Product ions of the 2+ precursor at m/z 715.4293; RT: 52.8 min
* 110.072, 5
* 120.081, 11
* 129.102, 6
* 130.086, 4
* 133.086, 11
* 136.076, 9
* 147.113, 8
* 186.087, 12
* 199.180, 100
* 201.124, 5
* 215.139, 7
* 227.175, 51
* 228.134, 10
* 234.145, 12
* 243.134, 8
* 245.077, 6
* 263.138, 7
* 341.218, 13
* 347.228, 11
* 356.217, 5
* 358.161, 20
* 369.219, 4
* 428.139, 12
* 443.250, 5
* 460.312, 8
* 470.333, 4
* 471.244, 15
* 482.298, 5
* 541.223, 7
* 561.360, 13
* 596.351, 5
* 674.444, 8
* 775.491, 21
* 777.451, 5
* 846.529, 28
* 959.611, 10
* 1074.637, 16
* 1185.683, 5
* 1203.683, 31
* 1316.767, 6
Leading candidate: ILEDLATLTLLSK (99%)
Modifications: none; Monoisotopic mass: 1428.8439 Da; Matched intensity: 76%; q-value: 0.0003; Observed mass: 1428.844 Da; Specificity: one end was not made by the enzyme
Labelled peaks:
ion	m/z
y1	147.113
y2	234.145
y3	347.228
y4	460.312
y5	561.360
y6	674.444
y7	775.491
y8	846.529
y9	959.611
y10	1074.637
y11	1203.683
y12	1316.767
b2	227.175
b3	356.217
b4	471.244
y1-H2O	129.102
y1-NH3	130.086
a2	199.180
a4	443.250
int. LS	201.124
int. TL	215.139
int. LE	243.134
int. ED	245.077
int. LED	358.161

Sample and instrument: Sample origin: Arabidopsis thaliana. The sample: material: anthers; time: flower stage 12-15; genotype: wild type; extract: anti-FLAG immunoprecipitation. The peptides result from digestion with trypsin. Recorded with HCD fragmentation (instrument: LTQ).